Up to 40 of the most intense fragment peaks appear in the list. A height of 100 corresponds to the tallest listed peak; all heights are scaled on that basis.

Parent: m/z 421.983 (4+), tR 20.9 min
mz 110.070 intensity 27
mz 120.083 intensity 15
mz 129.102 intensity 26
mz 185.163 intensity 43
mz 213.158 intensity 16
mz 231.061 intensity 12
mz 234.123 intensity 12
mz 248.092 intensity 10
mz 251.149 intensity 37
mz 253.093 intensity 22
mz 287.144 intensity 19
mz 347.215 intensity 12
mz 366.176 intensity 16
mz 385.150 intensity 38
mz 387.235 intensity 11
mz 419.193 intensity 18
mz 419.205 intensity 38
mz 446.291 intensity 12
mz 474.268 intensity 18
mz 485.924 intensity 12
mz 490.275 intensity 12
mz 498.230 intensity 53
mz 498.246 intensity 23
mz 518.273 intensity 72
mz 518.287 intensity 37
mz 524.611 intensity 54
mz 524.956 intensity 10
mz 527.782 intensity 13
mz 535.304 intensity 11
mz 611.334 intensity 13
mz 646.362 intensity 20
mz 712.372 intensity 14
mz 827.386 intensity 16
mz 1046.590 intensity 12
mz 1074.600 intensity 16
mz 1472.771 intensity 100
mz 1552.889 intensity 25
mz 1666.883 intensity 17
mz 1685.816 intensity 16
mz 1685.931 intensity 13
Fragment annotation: 248.092 is y(2) | 385.150 is y(3) | 498.230 is y(4) | 611.334 is y(5) | 712.372 is y(6) | 827.386 is y(7) | 527.782 is y(9) 2+ | 1472.771 is y(12) | 524.611 is y(13) 3+ | 213.158 is b(2) | 1074.600 is b(9) | 1552.889 is b(13) | 518.287 is b(13) 3+ | 231.061 is y(2)-NH3 | 185.163 is a(2) | 251.149 is LH internal | 253.093 is HD internal | 366.176 is LHD internal | 419.205 is FRD internal | 518.273 is VFRD internal | 110.070 is immonium H | 120.083 is immonium F
Putative peptide: LVFRDVKDTILHDN [0.99]
Theoretical neutral mass: 1683.8944 Da; Explained intensity: 71%; Bonds covered: 10 of 13; Measured neutral mass: 1683.903 Da

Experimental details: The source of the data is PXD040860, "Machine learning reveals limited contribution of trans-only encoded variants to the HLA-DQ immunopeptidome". Sample species: Homo sapiens. Recorded for this sample: run type: fraction series; strain: IHW09063; material: HLA-homozygous B lymphoblastoid cells; medium: RPMI with 15% fetal bovine serum and sodium pyruvate; extract: HLA-DQ-bound peptides (SPVL3 antibody affinity eluate); fraction: RP-HPLC fraction 21. The workflow contained no protease digestion step. Mass spectrometer: TripleTOF 5600.